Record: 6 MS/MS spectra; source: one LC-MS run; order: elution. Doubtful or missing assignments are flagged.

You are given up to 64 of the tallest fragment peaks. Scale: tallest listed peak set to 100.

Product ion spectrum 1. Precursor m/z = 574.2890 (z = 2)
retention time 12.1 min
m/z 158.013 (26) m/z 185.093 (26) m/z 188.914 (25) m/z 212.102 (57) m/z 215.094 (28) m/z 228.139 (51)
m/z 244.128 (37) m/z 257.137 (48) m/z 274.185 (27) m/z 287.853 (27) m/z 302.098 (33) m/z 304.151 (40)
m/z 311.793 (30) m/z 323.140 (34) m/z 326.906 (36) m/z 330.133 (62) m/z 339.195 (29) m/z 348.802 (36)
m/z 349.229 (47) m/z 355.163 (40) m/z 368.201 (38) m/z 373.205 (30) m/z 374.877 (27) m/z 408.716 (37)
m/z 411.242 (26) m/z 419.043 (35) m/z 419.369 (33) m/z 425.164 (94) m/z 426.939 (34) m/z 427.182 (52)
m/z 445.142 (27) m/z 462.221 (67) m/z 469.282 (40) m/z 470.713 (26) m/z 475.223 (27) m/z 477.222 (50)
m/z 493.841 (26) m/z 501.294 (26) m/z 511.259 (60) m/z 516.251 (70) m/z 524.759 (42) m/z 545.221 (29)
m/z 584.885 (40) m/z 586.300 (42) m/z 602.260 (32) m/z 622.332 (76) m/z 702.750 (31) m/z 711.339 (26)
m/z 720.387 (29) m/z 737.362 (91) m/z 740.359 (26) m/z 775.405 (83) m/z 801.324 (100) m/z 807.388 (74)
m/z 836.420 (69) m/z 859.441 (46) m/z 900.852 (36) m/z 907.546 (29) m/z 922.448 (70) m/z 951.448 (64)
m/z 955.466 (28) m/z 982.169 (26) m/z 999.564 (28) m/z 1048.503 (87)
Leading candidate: VPDVDAVYNR
Confidence: probable
Other possibilities: n/a
Marked peaks:
m/z 158.013 (26) [unassigned] m/z 185.093 (26) [unassigned] m/z 188.914 (25) [unassigned] m/z 212.102 (57) [unassigned] m/z 215.094 (28) [unassigned] m/z 228.139 (51) [unassigned]
m/z 244.128 (37) [unassigned] m/z 257.137 (48) [unassigned] m/z 274.185 (27) [unassigned] m/z 287.853 (27) [unassigned] m/z 302.098 (33) [unassigned] m/z 304.151 (40) [unassigned]
m/z 311.793 (30) [unassigned] m/z 323.140 (34) [unassigned] m/z 326.906 (36) [unassigned] m/z 330.133 (62) [unassigned] m/z 339.195 (29) [unassigned] m/z 348.802 (36) [unassigned]
m/z 349.229 (47) [unassigned] m/z 355.163 (40) [unassigned] m/z 368.201 (38) [unassigned] m/z 373.205 (30) [unassigned] m/z 374.877 (27) [unassigned] m/z 408.716 (37) [unassigned]
m/z 411.242 (26) [unassigned] m/z 419.043 (35) [unassigned] m/z 419.369 (33) [unassigned] m/z 425.164 (94) [unassigned] m/z 426.939 (34) [unassigned] m/z 427.182 (52) [unassigned]
m/z 445.142 (27) [unassigned] m/z 462.221 (67) [unassigned] m/z 469.282 (40) [unassigned] m/z 470.713 (26) [unassigned] m/z 475.223 (27) [unassigned] m/z 477.222 (50) [unassigned]
m/z 493.841 (26) [unassigned] m/z 501.294 (26) [unassigned] m/z 511.259 (60) [unassigned] m/z 516.251 (70) [y9-17(2+)] m/z 524.759 (42) [y9(2+)] m/z 545.221 (29) [unassigned]
m/z 584.885 (40) [unassigned] m/z 586.300 (42) [unassigned] m/z 602.260 (32) [unassigned] m/z 622.332 (76) [y5] m/z 702.750 (31) [unassigned] m/z 711.339 (26) [unassigned]
m/z 720.387 (29) [unassigned] m/z 737.362 (91) [y6] m/z 740.359 (26) [unassigned] m/z 775.405 (83) [unassigned] m/z 801.324 (100) [unassigned] m/z 807.388 (74) [unassigned]
m/z 836.420 (69) [y7] m/z 859.441 (46) [unassigned] m/z 900.852 (36) [unassigned] m/z 907.546 (29) [unassigned] m/z 922.448 (70) [unassigned] m/z 951.448 (64) [y8]
m/z 955.466 (28) [b9-18] m/z 982.169 (26) [unassigned] m/z 999.564 (28) [unassigned] m/z 1048.503 (87) [y9]

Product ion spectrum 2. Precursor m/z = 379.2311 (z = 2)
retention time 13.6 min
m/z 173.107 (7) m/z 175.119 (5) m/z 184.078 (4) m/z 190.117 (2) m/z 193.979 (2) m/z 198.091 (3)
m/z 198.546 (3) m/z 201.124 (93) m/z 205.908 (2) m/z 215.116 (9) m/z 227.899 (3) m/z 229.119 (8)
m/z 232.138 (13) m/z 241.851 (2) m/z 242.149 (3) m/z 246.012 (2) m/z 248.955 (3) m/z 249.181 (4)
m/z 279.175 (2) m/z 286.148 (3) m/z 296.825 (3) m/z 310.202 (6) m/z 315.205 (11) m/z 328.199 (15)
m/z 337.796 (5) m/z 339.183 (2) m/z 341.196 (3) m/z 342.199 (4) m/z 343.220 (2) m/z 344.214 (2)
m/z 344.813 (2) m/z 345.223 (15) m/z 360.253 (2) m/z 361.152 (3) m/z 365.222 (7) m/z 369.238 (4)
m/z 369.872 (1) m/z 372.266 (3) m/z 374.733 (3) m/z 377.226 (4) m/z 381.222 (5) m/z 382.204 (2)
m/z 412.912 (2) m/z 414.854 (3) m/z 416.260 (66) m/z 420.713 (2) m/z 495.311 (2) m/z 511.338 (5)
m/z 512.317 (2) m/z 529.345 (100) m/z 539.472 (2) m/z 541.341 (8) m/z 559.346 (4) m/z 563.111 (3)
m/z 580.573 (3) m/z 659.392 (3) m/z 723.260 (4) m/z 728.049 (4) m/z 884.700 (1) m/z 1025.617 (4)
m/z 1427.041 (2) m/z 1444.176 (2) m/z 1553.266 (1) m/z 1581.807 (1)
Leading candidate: DILALGR
Confidence: probable
Other possibilities: n/a
Marked peaks:
m/z 173.107 (7) [unassigned] m/z 175.119 (5) [y1] m/z 184.078 (4) [unassigned] m/z 190.117 (2) [unassigned] m/z 193.979 (2) [unassigned] m/z 198.091 (3) [unassigned]
m/z 198.546 (3) [unassigned] m/z 201.124 (93) [a2] m/z 205.908 (2) [unassigned] m/z 215.116 (9) [y2-17] m/z 227.899 (3) [unassigned] m/z 229.119 (8) [b2]
m/z 232.138 (13) [y2] m/z 241.851 (2) [unassigned] m/z 242.149 (3) [internal ALG] m/z 246.012 (2) [unassigned] m/z 248.955 (3) [unassigned] m/z 249.181 (4) [unassigned]
m/z 279.175 (2) [unassigned] m/z 286.148 (3) [unassigned] m/z 296.825 (3) [unassigned] m/z 310.202 (6) [unassigned] m/z 315.205 (11) [unassigned] m/z 328.199 (15) [y3-17]
m/z 337.796 (5) [unassigned] m/z 339.183 (2) [unassigned] m/z 341.196 (3) [unassigned] m/z 342.199 (4) [b3] m/z 343.220 (2) [unassigned] m/z 344.214 (2) [unassigned]
m/z 344.813 (2) [unassigned] m/z 345.223 (15) [y3] m/z 360.253 (2) [unassigned] m/z 361.152 (3) [unassigned] m/z 365.222 (7) [unassigned] m/z 369.238 (4) [unassigned]
m/z 369.872 (1) [unassigned] m/z 372.266 (3) [unassigned] m/z 374.733 (3) [unassigned] m/z 377.226 (4) [unassigned] m/z 381.222 (5) [unassigned] m/z 382.204 (2) [unassigned]
m/z 412.912 (2) [unassigned] m/z 414.854 (3) [unassigned] m/z 416.260 (66) [y4] m/z 420.713 (2) [unassigned] m/z 495.311 (2) [unassigned] m/z 511.338 (5) [unassigned]
m/z 512.317 (2) [y5-17] m/z 529.345 (100) [y5] m/z 539.472 (2) [unassigned] m/z 541.341 (8) [unassigned] m/z 559.346 (4) [unassigned] m/z 563.111 (3) [unassigned]
m/z 580.573 (3) [unassigned] m/z 659.392 (3) [unassigned] m/z 723.260 (4) [unassigned] m/z 728.049 (4) [unassigned] m/z 884.700 (1) [unassigned] m/z 1025.617 (4) [unassigned]
m/z 1427.041 (2) [unassigned] m/z 1444.176 (2) [unassigned] m/z 1553.266 (1) [unassigned] m/z 1581.807 (1) [unassigned]

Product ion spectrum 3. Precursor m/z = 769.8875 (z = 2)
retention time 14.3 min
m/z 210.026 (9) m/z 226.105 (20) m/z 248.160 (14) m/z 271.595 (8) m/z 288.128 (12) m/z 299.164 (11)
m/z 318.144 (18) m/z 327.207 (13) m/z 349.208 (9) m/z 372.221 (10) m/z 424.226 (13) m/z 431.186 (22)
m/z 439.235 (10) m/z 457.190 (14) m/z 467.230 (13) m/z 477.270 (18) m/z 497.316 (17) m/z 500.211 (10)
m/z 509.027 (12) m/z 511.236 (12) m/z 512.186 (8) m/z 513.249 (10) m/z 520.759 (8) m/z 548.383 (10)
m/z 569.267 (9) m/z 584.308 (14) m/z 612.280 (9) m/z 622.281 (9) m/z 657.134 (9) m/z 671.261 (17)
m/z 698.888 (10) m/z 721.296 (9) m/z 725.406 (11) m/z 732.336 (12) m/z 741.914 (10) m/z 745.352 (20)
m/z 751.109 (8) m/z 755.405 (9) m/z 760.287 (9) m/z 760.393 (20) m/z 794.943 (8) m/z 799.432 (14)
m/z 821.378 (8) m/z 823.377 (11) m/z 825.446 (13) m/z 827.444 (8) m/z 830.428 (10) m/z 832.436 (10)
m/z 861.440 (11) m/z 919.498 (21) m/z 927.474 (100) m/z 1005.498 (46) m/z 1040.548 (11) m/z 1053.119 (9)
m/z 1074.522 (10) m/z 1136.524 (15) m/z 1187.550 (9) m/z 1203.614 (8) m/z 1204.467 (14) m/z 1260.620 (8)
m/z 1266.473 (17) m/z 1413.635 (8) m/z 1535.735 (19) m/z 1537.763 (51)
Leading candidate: YATYIPQFATAHR
Confidence: likely
Other possibilities: n/a
Marked peaks:
m/z 210.026 (9) [unassigned] m/z 226.105 (20) [unassigned] m/z 248.160 (14) [unassigned] m/z 271.595 (8) [unassigned] m/z 288.128 (12) [unassigned] m/z 299.164 (11) [unassigned]
m/z 318.144 (18) [b3-18] m/z 327.207 (13) [unassigned] m/z 349.208 (9) [unassigned] m/z 372.221 (10) [unassigned] m/z 424.226 (13) [unassigned] m/z 431.186 (22) [unassigned]
m/z 439.235 (10) [unassigned] m/z 457.190 (14) [unassigned] m/z 467.230 (13) [y4-17] m/z 477.270 (18) [unassigned] m/z 497.316 (17) [unassigned] m/z 500.211 (10) [unassigned]
m/z 509.027 (12) [unassigned] m/z 511.236 (12) [unassigned] m/z 512.186 (8) [unassigned] m/z 513.249 (10) [unassigned] m/z 520.759 (8) [unassigned] m/z 548.383 (10) [unassigned]
m/z 569.267 (9) [unassigned] m/z 584.308 (14) [unassigned] m/z 612.280 (9) [unassigned] m/z 622.281 (9) [unassigned] m/z 657.134 (9) [unassigned] m/z 671.261 (17) [unassigned]
m/z 698.888 (10) [unassigned] m/z 721.296 (9) [unassigned] m/z 725.406 (11) [unassigned] m/z 732.336 (12) [unassigned] m/z 741.914 (10) [unassigned] m/z 745.352 (20) [unassigned]
m/z 751.109 (8) [unassigned] m/z 755.405 (9) [unassigned] m/z 760.287 (9) [unassigned] m/z 760.393 (20) [unassigned] m/z 794.943 (8) [unassigned] m/z 799.432 (14) [unassigned]
m/z 821.378 (8) [unassigned] m/z 823.377 (11) [unassigned] m/z 825.446 (13) [unassigned] m/z 827.444 (8) [unassigned] m/z 830.428 (10) [y7] m/z 832.436 (10) [unassigned]
m/z 861.440 (11) [unassigned] m/z 919.498 (21) [unassigned] m/z 927.474 (100) [y8] m/z 1005.498 (46) [unassigned] m/z 1040.548 (11) [y9] m/z 1053.119 (9) [unassigned]
m/z 1074.522 (10) [unassigned] m/z 1136.524 (15) [unassigned] m/z 1187.550 (9) [unassigned] m/z 1203.614 (8) [y10] m/z 1204.467 (14) [unassigned] m/z 1260.620 (8) [unassigned]
m/z 1266.473 (17) [unassigned] m/z 1413.635 (8) [unassigned] m/z 1535.735 (19) [unassigned] m/z 1537.763 (51) [unassigned]
Likely co-fragmented peptide: SGALAMGSTPWQTTK (2+), giving 248.160: y2, 349.208: y3, 477.270: y4, 1005.498: y9, 1187.550: b12

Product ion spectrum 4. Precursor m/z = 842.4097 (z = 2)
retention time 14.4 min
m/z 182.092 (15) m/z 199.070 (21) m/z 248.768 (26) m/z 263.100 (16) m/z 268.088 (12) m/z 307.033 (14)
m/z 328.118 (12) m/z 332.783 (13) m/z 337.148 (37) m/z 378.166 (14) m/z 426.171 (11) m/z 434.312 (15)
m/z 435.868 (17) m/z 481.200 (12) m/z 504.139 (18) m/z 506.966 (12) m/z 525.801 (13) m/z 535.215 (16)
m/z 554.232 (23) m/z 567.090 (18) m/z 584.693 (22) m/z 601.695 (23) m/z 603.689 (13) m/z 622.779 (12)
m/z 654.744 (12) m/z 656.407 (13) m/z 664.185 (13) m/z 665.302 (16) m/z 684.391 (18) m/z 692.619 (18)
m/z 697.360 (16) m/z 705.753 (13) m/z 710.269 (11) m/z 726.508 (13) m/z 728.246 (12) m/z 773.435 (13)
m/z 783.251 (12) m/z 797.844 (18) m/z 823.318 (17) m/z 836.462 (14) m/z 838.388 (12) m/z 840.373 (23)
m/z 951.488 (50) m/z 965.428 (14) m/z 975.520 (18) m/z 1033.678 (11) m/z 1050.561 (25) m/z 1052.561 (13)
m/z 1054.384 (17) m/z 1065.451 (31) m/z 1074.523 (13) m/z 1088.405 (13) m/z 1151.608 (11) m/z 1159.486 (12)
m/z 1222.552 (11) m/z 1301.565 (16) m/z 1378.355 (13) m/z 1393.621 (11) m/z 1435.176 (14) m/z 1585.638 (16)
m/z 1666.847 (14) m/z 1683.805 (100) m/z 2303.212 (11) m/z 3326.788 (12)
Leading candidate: TASGTDTVDYANLTVR
Confidence: probable
Other possibilities: n/a
Marked peaks:
m/z 182.092 (15) [unassigned] m/z 199.070 (21) [unassigned] m/z 248.768 (26) [unassigned] m/z 263.100 (16) [unassigned] m/z 268.088 (12) [unassigned] m/z 307.033 (14) [unassigned]
m/z 328.118 (12) [unassigned] m/z 332.783 (13) [unassigned] m/z 337.148 (37) [unassigned] m/z 378.166 (14) [unassigned] m/z 426.171 (11) [unassigned] m/z 434.312 (15) [unassigned]
m/z 435.868 (17) [unassigned] m/z 481.200 (12) [unassigned] m/z 504.139 (18) [unassigned] m/z 506.966 (12) [unassigned] m/z 525.801 (13) [unassigned] m/z 535.215 (16) [unassigned]
m/z 554.232 (23) [unassigned] m/z 567.090 (18) [unassigned] m/z 584.693 (22) [unassigned] m/z 601.695 (23) [unassigned] m/z 603.689 (13) [unassigned] m/z 622.779 (12) [unassigned]
m/z 654.744 (12) [unassigned] m/z 656.407 (13) [unassigned] m/z 664.185 (13) [unassigned] m/z 665.302 (16) [unassigned] m/z 684.391 (18) [unassigned] m/z 692.619 (18) [unassigned]
m/z 697.360 (16) [unassigned] m/z 705.753 (13) [unassigned] m/z 710.269 (11) [unassigned] m/z 726.508 (13) [unassigned] m/z 728.246 (12) [unassigned] m/z 773.435 (13) [unassigned]
m/z 783.251 (12) [unassigned] m/z 797.844 (18) [unassigned] m/z 823.318 (17) [unassigned] m/z 836.462 (14) [y7] m/z 838.388 (12) [unassigned] m/z 840.373 (23) [unassigned]
m/z 951.488 (50) [y8] m/z 965.428 (14) [unassigned] m/z 975.520 (18) [unassigned] m/z 1033.678 (11) [unassigned] m/z 1050.561 (25) [y9] m/z 1052.561 (13) [unassigned]
m/z 1054.384 (17) [unassigned] m/z 1065.451 (31) [unassigned] m/z 1074.523 (13) [unassigned] m/z 1088.405 (13) [unassigned] m/z 1151.608 (11) [y10] m/z 1159.486 (12) [unassigned]
m/z 1222.552 (11) [unassigned] m/z 1301.565 (16) [unassigned] m/z 1378.355 (13) [unassigned] m/z 1393.621 (11) [b14-17] m/z 1435.176 (14) [unassigned] m/z 1585.638 (16) [unassigned]
m/z 1666.847 (14) [unassigned] m/z 1683.805 (100) [unassigned] m/z 2303.212 (11) [unassigned] m/z 3326.788 (12) [unassigned]

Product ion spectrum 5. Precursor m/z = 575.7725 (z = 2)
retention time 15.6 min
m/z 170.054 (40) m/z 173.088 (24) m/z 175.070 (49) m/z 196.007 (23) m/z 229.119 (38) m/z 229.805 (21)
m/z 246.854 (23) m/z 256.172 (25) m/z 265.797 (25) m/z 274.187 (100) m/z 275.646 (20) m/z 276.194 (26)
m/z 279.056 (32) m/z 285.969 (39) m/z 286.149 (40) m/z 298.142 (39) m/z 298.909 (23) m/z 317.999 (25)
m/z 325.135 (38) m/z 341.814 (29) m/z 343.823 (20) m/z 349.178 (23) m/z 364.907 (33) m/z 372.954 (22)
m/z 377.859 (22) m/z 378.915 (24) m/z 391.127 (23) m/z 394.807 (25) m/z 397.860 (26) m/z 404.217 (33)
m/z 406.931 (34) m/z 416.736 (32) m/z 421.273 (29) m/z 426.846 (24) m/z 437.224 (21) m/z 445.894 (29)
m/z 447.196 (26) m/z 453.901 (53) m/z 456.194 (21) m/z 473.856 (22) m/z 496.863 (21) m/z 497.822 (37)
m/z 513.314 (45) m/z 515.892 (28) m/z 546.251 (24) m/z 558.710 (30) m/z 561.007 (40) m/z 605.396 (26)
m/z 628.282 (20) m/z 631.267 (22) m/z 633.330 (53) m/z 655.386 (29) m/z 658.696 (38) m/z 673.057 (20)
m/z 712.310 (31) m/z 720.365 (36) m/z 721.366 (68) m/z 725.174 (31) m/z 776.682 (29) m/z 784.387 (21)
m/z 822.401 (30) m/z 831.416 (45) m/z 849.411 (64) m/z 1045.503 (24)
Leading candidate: DSVESMLDVR
Confidence: likely
Other possibilities: n/a
Marked peaks:
m/z 170.054 (40) [unassigned] m/z 173.088 (24) [unassigned] m/z 175.070 (49) [a2] m/z 196.007 (23) [unassigned] m/z 229.119 (38) [unassigned] m/z 229.805 (21) [unassigned]
m/z 246.854 (23) [unassigned] m/z 256.172 (25) [unassigned] m/z 265.797 (25) [unassigned] m/z 274.187 (100) [y2] m/z 275.646 (20) [unassigned] m/z 276.194 (26) [unassigned]
m/z 279.056 (32) [unassigned] m/z 285.969 (39) [unassigned] m/z 286.149 (40) [unassigned] m/z 298.142 (39) [unassigned] m/z 298.909 (23) [unassigned] m/z 317.999 (25) [unassigned]
m/z 325.135 (38) [unassigned] m/z 341.814 (29) [unassigned] m/z 343.823 (20) [unassigned] m/z 349.178 (23) [unassigned] m/z 364.907 (33) [unassigned] m/z 372.954 (22) [unassigned]
m/z 377.859 (22) [unassigned] m/z 378.915 (24) [unassigned] m/z 391.127 (23) [unassigned] m/z 394.807 (25) [unassigned] m/z 397.860 (26) [unassigned] m/z 404.217 (33) [unassigned]
m/z 406.931 (34) [unassigned] m/z 416.736 (32) [unassigned] m/z 421.273 (29) [unassigned] m/z 426.846 (24) [unassigned] m/z 437.224 (21) [unassigned] m/z 445.894 (29) [unassigned]
m/z 447.196 (26) [unassigned] m/z 453.901 (53) [unassigned] m/z 456.194 (21) [unassigned] m/z 473.856 (22) [unassigned] m/z 496.863 (21) [unassigned] m/z 497.822 (37) [unassigned]
m/z 513.314 (45) [unassigned] m/z 515.892 (28) [unassigned] m/z 546.251 (24) [unassigned] m/z 558.710 (30) [unassigned] m/z 561.007 (40) [unassigned] m/z 605.396 (26) [unassigned]
m/z 628.282 (20) [unassigned] m/z 631.267 (22) [unassigned] m/z 633.330 (53) [y5] m/z 655.386 (29) [unassigned] m/z 658.696 (38) [unassigned] m/z 673.057 (20) [unassigned]
m/z 712.310 (31) [unassigned] m/z 720.365 (36) [y6] m/z 721.366 (68) [unassigned] m/z 725.174 (31) [unassigned] m/z 776.682 (29) [unassigned] m/z 784.387 (21) [unassigned]
m/z 822.401 (30) [unassigned] m/z 831.416 (45) [y7-18] m/z 849.411 (64) [y7] m/z 1045.503 (24) [unassigned]

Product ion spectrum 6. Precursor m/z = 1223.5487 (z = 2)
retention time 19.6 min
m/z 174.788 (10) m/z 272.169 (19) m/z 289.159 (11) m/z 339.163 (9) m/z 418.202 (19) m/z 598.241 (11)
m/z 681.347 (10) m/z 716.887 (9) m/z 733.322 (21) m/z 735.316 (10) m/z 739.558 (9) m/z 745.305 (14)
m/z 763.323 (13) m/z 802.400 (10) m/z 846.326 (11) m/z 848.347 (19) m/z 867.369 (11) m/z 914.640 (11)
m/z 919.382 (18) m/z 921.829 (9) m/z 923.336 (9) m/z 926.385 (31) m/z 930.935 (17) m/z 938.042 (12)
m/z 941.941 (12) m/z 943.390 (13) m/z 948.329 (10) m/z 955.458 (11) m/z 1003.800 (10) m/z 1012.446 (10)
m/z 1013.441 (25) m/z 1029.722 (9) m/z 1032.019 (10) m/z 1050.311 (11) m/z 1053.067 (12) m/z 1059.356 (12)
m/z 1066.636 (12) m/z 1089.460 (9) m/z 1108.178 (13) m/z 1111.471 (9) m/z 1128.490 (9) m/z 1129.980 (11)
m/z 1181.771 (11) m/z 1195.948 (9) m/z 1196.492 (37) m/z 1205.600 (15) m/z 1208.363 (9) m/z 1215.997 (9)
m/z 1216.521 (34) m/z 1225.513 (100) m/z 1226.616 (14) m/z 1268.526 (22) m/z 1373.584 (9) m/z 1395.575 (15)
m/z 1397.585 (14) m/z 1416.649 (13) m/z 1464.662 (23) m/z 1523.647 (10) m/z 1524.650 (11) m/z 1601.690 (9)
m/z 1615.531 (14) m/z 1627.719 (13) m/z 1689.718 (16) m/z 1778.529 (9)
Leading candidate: TGGFVSGNVYTFGFPGGDGGAGGDPR
Confidence: possible
Other possibilities: n/a
Marked peaks:
m/z 174.788 (10) [unassigned] m/z 272.169 (19) [y2] m/z 289.159 (11) [unassigned] m/z 339.163 (9) [unassigned] m/z 418.202 (19) [unassigned] m/z 598.241 (11) [unassigned]
m/z 681.347 (10) [unassigned] m/z 716.887 (9) [unassigned] m/z 733.322 (21) [unassigned] m/z 735.316 (10) [unassigned] m/z 739.558 (9) [unassigned] m/z 745.305 (14) [unassigned]
m/z 763.323 (13) [unassigned] m/z 802.400 (10) [unassigned] m/z 846.326 (11) [unassigned] m/z 848.347 (19) [unassigned] m/z 867.369 (11) [unassigned] m/z 914.640 (11) [unassigned]
m/z 919.382 (18) [unassigned] m/z 921.829 (9) [unassigned] m/z 923.336 (9) [unassigned] m/z 926.385 (31) [unassigned] m/z 930.935 (17) [unassigned] m/z 938.042 (12) [unassigned]
m/z 941.941 (12) [unassigned] m/z 943.390 (13) [unassigned] m/z 948.329 (10) [unassigned] m/z 955.458 (11) [unassigned] m/z 1003.800 (10) [unassigned] m/z 1012.446 (10) [y12]
m/z 1013.441 (25) [unassigned] m/z 1029.722 (9) [unassigned] m/z 1032.019 (10) [unassigned] m/z 1050.311 (11) [unassigned] m/z 1053.067 (12) [unassigned] m/z 1059.356 (12) [unassigned]
m/z 1066.636 (12) [unassigned] m/z 1089.460 (9) [unassigned] m/z 1108.178 (13) [unassigned] m/z 1111.471 (9) [unassigned] m/z 1128.490 (9) [unassigned] m/z 1129.980 (11) [unassigned]
m/z 1181.771 (11) [unassigned] m/z 1195.948 (9) [unassigned] m/z 1196.492 (37) [unassigned] m/z 1205.600 (15) [unassigned] m/z 1208.363 (9) [unassigned] m/z 1215.997 (9) [unassigned]
m/z 1216.521 (34) [y14] m/z 1225.513 (100) [unassigned] m/z 1226.616 (14) [unassigned] m/z 1268.526 (22) [unassigned] m/z 1373.584 (9) [unassigned] m/z 1395.575 (15) [unassigned]
m/z 1397.585 (14) [unassigned] m/z 1416.649 (13) [b14-18] m/z 1464.662 (23) [y16] m/z 1523.647 (10) [unassigned] m/z 1524.650 (11) [unassigned] m/z 1601.690 (9) [unassigned]
m/z 1615.531 (14) [unassigned] m/z 1627.719 (13) [y17] m/z 1689.718 (16) [unassigned] m/z 1778.529 (9) [unassigned]

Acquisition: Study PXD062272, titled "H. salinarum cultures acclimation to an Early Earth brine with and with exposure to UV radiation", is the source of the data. Organism: Halobacterium salinarum NRC-1. Experimental condition: strain: NRC-1; material: cell envelope extract; extract: cell envelope proteins, tryptic digest. Digestion of the proteins employed trypsin. Which instrument? maXis.